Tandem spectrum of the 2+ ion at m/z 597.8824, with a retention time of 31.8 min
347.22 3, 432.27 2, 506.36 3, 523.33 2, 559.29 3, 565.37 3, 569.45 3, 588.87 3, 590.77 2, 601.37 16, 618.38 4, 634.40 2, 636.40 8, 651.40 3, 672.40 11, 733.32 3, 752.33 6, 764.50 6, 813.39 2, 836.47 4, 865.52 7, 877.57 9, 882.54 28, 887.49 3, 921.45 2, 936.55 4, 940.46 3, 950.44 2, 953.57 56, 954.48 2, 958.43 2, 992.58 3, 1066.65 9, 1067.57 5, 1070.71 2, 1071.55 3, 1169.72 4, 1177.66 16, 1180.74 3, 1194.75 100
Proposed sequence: KIAPIAGIINGK - confident
Calculated mass: 1193.7496 Da; Error: +0.5 ppm; Intensity explained: 73%; Measured neutral mass: 1193.750 Da
Matched peaks:
- int(PIAGII), 565.37
- parent-H2O++, 588.87
- y6+, 601.37
- b7-NH3+, 634.40
- b7+, 651.40
- y7+, 672.40
- b8+, 764.50
- y9-NH3+, 865.52
- b9+, 877.57
- y9+, 882.54
- y10-NH3+, 936.55
- y10+, 953.57
- y11+, 1066.65
- parent+, 1194.75

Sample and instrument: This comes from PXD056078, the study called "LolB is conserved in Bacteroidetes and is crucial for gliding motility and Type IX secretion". The sample is from Flavobacterium johnsoniae. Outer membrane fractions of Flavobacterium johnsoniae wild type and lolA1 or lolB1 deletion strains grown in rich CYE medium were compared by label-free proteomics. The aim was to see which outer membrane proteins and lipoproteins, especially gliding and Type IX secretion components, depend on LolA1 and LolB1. The protease used was trypsin. MS instrument: timsTOF Pro.